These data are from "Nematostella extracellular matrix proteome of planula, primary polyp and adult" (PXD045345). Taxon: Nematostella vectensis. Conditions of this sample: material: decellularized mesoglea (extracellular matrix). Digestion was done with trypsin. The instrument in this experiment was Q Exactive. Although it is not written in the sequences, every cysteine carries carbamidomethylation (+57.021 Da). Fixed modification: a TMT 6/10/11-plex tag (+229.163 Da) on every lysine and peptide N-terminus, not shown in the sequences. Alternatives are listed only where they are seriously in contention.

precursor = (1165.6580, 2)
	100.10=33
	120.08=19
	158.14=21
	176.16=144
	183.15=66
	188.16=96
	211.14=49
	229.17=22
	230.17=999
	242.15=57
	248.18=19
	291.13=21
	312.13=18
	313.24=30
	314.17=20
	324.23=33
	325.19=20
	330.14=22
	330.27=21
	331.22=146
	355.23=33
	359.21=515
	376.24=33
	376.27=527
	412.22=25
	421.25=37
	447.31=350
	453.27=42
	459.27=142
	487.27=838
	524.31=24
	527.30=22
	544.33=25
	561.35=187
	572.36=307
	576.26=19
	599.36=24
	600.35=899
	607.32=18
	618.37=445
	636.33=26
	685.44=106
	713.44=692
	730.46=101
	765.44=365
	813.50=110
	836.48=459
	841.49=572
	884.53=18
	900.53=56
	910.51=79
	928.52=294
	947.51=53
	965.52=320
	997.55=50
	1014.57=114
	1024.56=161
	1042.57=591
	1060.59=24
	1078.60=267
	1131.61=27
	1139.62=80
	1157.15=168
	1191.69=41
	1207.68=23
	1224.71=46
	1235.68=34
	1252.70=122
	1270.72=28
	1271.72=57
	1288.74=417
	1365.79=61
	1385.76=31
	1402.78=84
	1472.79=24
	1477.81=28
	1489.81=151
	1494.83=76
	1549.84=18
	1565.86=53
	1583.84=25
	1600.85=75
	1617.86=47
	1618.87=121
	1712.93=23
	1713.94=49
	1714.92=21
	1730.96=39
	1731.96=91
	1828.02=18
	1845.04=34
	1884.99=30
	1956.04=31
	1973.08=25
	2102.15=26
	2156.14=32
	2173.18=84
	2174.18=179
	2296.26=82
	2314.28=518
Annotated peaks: [(376.27, "y1 +K"), (447.31, "y2 +A"), (561.35, "y3 +N"), (618.37, "y4 +G"), (765.44, "y5 +F"), (836.48, "y6 +A"), (965.52, "y7 +E"), (1078.60, "y8 +L"), (1191.69, "y9 +I"), (1288.74, "y10 +P"), (1402.78, "y11 +N"), (1489.81, "y12 +S"), (1617.86, "y13 +Q"), (1730.96, "y14 +L"), (359.21, "b1 +E"), (487.27, "b2 +Q"), (600.35, "b3 +L"), (713.44, "b4 +L"), (841.49, "b5 +Q"), (928.52, "b6 +S"), (1042.57, "b7 +N"), (1139.62, "b8 +P"), (1252.70, "b9 +I"), (1365.79, "b10 +L"), (1494.83, "b11 +E"), (1565.86, "b12 +A"), (1712.93, "b13 +F"), (544.33, "y3-NH3"), (947.51, "y7-H2O"), (1060.59, "y8-H2O"), (1270.72, "y10-H2O"), (1385.76, "y11-NH3"), (1472.79, "y12-NH3"), (1600.85, "y13-NH3"), (1713.94, "y14-NH3"), (910.51, "b6-H2O"), (1024.56, "b7-H2O"), (1235.68, "b9-NH3"), (1477.81, "b11-NH3"), (331.22, "a1"), (459.27, "a2"), (572.36, "a3"), (685.44, "a4"), (813.50, "a5"), (900.53, "a6"), (1014.57, "a7"), (1224.71, "a9"), (1157.15, "precursor-NH3++"), (183.15, "internal PI-CO"), (211.14, "internal PI"), (242.15, "internal QL"), (312.13, "internal QSN-H2O"), (314.17, "internal LEA"), (324.23, "internal PIL"), (325.19, "internal NPI"), (330.14, "internal QSN"), (355.23, "internal QLL"), (412.22, "internal SNPI"), (453.27, "internal PILE"), (524.31, "internal PILEA"), (120.08, "imm F"), (230.17, "tag ion")]
Best match: EQLLQSNPILEAFGNAK
Confidence: 99%
Lower-ranked matches: none
Calculated mass: 2329.3047 Da; Intensity explained: 84%; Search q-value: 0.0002; Neutral mass: 2329.301 Da; Order taken from the database: none